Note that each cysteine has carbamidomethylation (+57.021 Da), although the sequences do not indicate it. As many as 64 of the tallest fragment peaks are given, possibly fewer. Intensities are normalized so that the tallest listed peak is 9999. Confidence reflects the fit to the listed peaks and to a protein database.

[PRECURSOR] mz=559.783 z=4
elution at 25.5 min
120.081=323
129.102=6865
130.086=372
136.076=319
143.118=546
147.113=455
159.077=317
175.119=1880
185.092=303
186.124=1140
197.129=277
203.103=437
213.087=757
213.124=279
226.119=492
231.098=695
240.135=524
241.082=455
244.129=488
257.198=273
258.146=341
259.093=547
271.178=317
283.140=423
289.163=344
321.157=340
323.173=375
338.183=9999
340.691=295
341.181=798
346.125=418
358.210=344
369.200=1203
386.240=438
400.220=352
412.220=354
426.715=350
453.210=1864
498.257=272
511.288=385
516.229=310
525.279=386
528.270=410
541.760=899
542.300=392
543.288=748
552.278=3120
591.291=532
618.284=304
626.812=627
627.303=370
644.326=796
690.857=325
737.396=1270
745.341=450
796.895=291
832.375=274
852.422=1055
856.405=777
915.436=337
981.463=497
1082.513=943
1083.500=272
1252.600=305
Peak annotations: 129.102 = b2^2, 136.076 = immonium Y, 175.119 = y1, 185.092 = int(PD-28), 186.124 = int(GK), 203.103 = int(TE-28), 213.087 = int(PD), 231.098 = int(TE), 241.082 = int(EE-18), 244.129 = int(DK), 257.198 = b2, 258.146 = b4^2, 259.093 = int(EE), 321.157 = y2-17, 338.183 = y2, 340.691 = y5^2, 341.181 = int(PDK), 346.125 = int(TED), 369.200 = y6^2, 386.240 = b3, 400.220 = int(DGKV), 412.220 = int(PDKA), 426.715 = y7^2, 453.210 = y3, 498.257 = b4-17, 511.288 = int(PDKAV), 516.229 = int(KEEE), 528.270 = b9^2, 541.760 = y9^2, 552.278 = y4, 591.291 = y10^2, 626.812 = y11^2, 627.303 = b5-17, 644.326 = b5, 690.857 = y12^2, 737.396 = y6, 796.895 = y14^2, 852.422 = y7, 856.405 = b7, 981.463 = y8, 1082.513 = y9
Best match: KKEEEPDKAVTEDGKVDYR
Certainty: almost certain, 99%
Elemental formula: C95H154N26O36
Theoretical neutral mass: 2235.1019 Da
Share of listed intensity explained: 83%
Protein match: Pre-mRNA-splicing factor ATP-dependent RNA helicase PRP16 (DHX38, Q92620)
Position in protein: 482-500
Taxon: Homo sapiens
Precursor neutral mass: 2235.103 Da
Residues whose order the peaks leave open: P6-D7

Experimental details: The biological material was derived from Homo sapiens. The sample: clinical group: histologically normal; time: fetal; material: liver; extract: basic reversed-phase peptide fractionation; method: basic reversed-phase fractionation, LTQ Orbitrap Elite; fraction: 19. Spectra were acquired by HCD fragmentation.